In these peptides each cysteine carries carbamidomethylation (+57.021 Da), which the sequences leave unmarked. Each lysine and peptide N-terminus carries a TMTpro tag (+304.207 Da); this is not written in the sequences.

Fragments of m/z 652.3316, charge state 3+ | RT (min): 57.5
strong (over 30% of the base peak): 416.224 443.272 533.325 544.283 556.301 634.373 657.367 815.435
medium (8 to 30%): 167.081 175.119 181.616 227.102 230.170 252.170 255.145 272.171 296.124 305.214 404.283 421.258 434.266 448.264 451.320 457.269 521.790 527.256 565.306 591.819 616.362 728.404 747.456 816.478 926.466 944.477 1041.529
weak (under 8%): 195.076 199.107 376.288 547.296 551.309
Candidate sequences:
  VETLS[+79.9663]PESALQGSPR [99%]
Elemental formula: C74[13C]7H137N20[15N]2O31P; Calculated monoisotopic mass: 1953.9733 Da; Precursor mass error: -0.2 ppm; Cleavages seen: 13 of 14; Protein: Forkhead box protein C2 (FOXC2, Q99958); Species: Homo sapiens; Measured neutral mass: 1953.973 Da
Assigned peaks: y1+ (175.12), PE-CO internal (199.11), PE internal (227.10), y2-NH3+ (255.15), y2+ (272.17), intact tag (305.21), a1+ (376.29), b1+ (404.28), y4+ (416.22), y5-NH3+ (527.26), b2+ (533.33), y5+ (544.28), b3-H2O+ (616.36), b3+ (634.37), y6+ (657.37), y7+ (728.40), b4+ (747.46), y8+ (815.44), b5-H3PO4+ (816.48), y9-H2O+ (926.47), y9+ (944.48), y10+ (1041.53)

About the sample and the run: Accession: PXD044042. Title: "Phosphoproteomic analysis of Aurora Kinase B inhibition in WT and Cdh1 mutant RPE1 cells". The analysed material came from Homo sapiens. Recorded for this sample: strain: RPE1; material: cells; tmt mix: wild type and Cdh1 mutant, barasertib and untreated. The proteins underwent trypsin digestion. The instrument in this experiment was Orbitrap Eclipse; ions were fragmented by HCD.